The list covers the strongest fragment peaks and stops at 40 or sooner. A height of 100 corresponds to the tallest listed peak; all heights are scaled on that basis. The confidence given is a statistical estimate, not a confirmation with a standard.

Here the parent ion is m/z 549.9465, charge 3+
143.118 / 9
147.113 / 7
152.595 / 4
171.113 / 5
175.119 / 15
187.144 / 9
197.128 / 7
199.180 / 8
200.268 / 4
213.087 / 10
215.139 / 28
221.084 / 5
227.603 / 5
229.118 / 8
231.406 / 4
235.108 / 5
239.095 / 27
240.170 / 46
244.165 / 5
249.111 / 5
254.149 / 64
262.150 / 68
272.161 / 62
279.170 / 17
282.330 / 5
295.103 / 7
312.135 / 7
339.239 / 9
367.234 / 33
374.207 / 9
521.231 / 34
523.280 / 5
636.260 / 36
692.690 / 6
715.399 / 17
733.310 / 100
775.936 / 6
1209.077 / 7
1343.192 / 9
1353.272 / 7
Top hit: LPYLVELSPDGSDSR (confident, 99%)
Theoretical neutral mass: 1646.8152 Da | Intensity explained: 39% | Bond coverage: 7 of 14 | Measured neutral mass: 1646.818 Da | Stretches of unproven order: L1-Y3, L4-E6, L7-S8, G11-D13
Annotated peaks: 175.119 is y1; 262.150 is y2; 521.231 is y5; 636.260 is y6; 733.310 is y7; 374.207 is b3; 715.399 is b6

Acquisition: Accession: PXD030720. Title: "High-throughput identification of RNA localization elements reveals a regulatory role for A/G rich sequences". Sampled organism(s): Mus musculus. Digestion protease: trypsin. The measurements were made on Q Exactive HF. Fragments with a clear isotope pattern were recalculated as singly charged ions.